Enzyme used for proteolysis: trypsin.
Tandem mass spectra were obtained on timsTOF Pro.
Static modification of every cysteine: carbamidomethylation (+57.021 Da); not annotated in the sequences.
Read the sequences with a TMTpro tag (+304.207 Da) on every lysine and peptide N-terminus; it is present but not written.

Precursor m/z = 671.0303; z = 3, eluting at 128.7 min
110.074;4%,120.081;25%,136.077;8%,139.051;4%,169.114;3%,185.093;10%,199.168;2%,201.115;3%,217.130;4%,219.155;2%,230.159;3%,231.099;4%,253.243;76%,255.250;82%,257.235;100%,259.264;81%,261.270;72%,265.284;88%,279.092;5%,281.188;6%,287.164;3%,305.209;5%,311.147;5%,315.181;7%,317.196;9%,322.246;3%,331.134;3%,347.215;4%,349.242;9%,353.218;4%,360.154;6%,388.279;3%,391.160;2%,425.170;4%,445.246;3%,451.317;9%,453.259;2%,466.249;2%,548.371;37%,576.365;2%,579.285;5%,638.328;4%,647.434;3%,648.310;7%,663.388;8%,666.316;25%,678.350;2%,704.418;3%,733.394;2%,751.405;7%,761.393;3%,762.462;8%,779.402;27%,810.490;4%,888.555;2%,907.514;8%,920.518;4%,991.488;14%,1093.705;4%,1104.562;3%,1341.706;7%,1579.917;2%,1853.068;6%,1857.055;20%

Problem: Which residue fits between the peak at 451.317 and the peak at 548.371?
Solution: The observed gap, 97.054, agrees with the residue mass of proline (P), 97.053.

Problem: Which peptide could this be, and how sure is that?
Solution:
* CNSLPDIPFDPK | near certain, 99%

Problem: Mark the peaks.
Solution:
y2 548.371
b4 779.402
immonium F 120.081
b3 666.316
b6 991.488
y1 451.317
y5 907.514
y3 663.388
b3-H2O 648.310
a4 751.405
b2 579.285
a3 638.328
b7 1104.562
b4-H2O 761.393

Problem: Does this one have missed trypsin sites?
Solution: The peptide contains none.